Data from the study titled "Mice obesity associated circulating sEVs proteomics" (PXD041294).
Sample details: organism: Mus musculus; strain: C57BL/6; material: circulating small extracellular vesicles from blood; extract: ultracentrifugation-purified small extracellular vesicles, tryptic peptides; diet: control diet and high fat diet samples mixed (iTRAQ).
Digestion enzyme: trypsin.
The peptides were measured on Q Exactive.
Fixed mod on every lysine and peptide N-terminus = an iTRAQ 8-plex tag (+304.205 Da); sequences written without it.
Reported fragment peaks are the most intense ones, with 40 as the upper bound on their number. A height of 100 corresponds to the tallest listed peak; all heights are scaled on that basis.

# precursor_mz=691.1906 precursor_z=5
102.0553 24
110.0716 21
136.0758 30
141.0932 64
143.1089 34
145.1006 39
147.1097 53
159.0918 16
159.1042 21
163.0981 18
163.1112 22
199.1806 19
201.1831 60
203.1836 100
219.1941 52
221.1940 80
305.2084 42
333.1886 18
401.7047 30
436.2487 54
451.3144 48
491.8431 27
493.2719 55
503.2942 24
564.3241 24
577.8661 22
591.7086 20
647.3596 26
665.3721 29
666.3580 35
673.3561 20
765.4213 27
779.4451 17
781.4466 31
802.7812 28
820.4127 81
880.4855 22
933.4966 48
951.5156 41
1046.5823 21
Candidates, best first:
  MGPTELLIEM(ox)EDWKGDKVK	fairly high
Theoretical neutral mass: 3450.9177 Da
Precursor mass error: -0.3 ppm
Explained intensity: 35%
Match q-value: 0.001
Precursor neutral mass: 3450.917 Da
Order taken from the database: P3-E5, I8-D12, W13-K14, G15-D16, K17-V18
Interpreted peaks:
ion	m/z
imm E	102.0553
imm W	159.0918
cleaved tag	305.2084
b1	436.2487
y1	451.3144
y3++	491.8431
b2	493.2719
y5++	577.8661
y7+++	591.7086
b4-H2O	673.3561
y12+++	802.7812
b5	820.4127
b6	933.4966
b7	1046.5823